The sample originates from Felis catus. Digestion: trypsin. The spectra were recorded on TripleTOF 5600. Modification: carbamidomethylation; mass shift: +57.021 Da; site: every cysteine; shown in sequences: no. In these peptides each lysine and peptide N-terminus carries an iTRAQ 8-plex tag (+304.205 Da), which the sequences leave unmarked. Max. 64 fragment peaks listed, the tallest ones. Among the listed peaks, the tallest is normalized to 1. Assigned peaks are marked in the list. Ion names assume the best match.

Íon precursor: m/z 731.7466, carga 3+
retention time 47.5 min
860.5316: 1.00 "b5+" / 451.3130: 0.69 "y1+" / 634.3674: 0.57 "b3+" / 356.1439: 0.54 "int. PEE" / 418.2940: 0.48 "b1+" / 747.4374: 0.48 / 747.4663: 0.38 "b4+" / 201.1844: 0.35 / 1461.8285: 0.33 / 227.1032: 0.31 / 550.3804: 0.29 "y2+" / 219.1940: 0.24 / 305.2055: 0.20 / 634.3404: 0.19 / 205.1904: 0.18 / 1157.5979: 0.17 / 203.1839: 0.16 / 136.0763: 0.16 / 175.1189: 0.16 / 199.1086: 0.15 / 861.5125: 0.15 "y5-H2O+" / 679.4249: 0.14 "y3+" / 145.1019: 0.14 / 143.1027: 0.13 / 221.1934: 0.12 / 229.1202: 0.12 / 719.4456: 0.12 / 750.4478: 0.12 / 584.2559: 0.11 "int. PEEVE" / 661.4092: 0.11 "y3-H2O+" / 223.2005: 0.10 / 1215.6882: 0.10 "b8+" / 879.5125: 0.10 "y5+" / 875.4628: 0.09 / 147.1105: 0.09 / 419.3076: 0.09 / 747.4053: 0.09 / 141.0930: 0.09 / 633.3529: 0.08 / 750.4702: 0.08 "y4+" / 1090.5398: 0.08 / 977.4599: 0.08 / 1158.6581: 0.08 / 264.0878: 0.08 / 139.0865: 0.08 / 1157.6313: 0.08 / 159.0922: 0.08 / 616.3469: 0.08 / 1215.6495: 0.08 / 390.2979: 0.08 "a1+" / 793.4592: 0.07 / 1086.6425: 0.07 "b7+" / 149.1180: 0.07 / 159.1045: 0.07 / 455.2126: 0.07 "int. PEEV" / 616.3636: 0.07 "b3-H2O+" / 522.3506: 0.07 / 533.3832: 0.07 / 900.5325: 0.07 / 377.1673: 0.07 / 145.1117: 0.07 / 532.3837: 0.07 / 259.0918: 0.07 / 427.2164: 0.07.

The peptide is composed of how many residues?
The peptide has 14 residues.

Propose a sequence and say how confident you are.
LSELLPEEVEAEVK (secure, 99%)

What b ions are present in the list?
b1, b3, b4, b5, b7 and b8.